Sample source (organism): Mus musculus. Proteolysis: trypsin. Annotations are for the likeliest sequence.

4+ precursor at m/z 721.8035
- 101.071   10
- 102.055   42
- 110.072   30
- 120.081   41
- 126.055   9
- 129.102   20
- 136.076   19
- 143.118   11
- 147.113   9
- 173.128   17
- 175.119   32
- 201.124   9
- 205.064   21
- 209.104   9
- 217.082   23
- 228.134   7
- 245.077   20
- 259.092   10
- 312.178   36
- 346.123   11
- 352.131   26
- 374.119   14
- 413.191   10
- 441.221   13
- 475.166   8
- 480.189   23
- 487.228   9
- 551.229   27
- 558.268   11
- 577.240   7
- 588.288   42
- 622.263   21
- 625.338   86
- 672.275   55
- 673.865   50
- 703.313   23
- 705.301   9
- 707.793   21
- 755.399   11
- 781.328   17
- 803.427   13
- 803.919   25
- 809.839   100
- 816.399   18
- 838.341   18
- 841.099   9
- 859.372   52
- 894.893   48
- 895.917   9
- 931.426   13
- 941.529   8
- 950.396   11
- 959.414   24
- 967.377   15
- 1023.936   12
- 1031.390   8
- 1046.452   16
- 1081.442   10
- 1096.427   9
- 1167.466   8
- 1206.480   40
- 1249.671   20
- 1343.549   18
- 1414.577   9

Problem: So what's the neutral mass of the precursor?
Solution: 2883.185 Da [(m/z − 1.00728) × 4].

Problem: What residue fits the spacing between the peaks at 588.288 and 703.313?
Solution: The difference is 115.025, which corresponds to aspartate (D), residue mass 115.027.

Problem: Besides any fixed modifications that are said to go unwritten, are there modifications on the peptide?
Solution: Yes, it has oxidation on M1 and carbamidomethylation on C17.

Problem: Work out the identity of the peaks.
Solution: 101.071 (immonium Q); 102.055 (immonium E); 110.072 (immonium H); 120.081 (immonium F); 175.119 (y1); 205.064 (b2); 209.104 (internal-AH); 217.082 (internal-TD); 228.134 (internal-AVG); 245.077 (internal-DE); 259.092 (internal-EE); 312.178 (y2); 346.123 (internal-TDE); 352.131 (b3); 374.119 (internal-DEE); 413.191 (internal-GFAH); 441.221 (y3); 475.166 (internal-TDEE); 480.189 (b4); 487.228 (b5-64); 551.229 (b5); 558.268 (b6-64); 588.288 (y4); 622.263 (b6); 672.275 (y10^2+); 703.313 (y5); 705.301 (b7-18); 707.793 (y11^2+); 781.328 (y12^2+); 809.839 (y13^2+); 816.399 (y6); 838.341 (b8); 859.372 (y14^2+); 894.893 (y15^2+); 931.426 (y7); 950.396 (y16-18^2+); 959.414 (y16^2+); 967.377 (b9); 1023.936 (y17^2+); 1046.452 (y8); 1081.442 (y18^2+); 1096.427 (b10); 1167.466 (b11); 1206.480 (y9); 1343.549 (y10); 1414.577 (y11)

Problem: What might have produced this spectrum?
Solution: M[+15.9949]GFQAATDEEAVGFAHC[+57.0215]DDLDFEHR
Match confidence: secure
Next best: -

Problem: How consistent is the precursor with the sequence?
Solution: theoretical_mz=721.8039; error=-0.5 ppm.